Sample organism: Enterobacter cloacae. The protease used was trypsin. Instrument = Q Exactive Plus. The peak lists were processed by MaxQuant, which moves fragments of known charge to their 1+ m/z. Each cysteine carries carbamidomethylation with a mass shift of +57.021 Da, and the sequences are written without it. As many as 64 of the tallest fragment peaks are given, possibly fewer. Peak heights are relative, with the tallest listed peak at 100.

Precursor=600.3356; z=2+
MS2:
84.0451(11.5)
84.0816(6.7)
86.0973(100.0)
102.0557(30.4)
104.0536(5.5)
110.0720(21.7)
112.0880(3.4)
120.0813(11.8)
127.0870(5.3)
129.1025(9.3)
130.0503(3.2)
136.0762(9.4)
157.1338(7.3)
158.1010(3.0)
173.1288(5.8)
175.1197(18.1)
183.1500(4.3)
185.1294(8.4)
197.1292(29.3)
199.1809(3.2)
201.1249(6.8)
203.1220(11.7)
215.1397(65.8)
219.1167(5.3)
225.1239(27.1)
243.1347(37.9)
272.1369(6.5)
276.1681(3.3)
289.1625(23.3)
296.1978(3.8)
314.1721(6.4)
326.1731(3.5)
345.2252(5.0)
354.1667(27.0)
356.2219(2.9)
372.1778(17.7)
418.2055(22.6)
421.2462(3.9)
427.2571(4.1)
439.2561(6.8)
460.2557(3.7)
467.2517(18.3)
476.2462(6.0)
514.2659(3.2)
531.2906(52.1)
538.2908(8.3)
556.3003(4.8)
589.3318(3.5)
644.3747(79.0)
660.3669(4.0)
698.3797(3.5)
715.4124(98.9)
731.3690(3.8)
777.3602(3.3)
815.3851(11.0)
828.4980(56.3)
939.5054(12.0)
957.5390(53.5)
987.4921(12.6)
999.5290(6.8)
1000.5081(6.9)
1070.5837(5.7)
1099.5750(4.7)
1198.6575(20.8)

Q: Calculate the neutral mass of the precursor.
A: The calculation (m/z − 1.00728) × 2 returns 1198.657 Da.

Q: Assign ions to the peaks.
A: y1 (175.12), y2 (289.16), y3 (418.21), y4 (531.29), y5 (644.37), y6 (715.41), y7 (828.50), y8 (957.54), b2 (243.13), b3 (372.18), b5 (556.30), y2-NH3 (272.14), y4-NH3 (514.27), y6-NH3 (698.38), b2-H2O (225.12), b3-H2O (354.17), b4-H2O (467.25), b5-H2O (538.29), a1 (102.06), a2 (215.14), int LA-CO (157.13), int LA (185.13), int ELA (314.17), int LEL (356.22), int LELA (427.26), imm. E-H2O (84.05), imm. L/I (86.10), imm. R-NH3 (112.09)

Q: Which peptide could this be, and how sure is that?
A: ELELALLENR
Match confidence: high

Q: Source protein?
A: Porphobilinogen deaminase (hemC, A0A6S5JTD3), residues 72 to 81 (shared; other genes: 1).

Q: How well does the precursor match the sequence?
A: That is an error of +0.7 ppm, since the calculated m/z is 600.3352.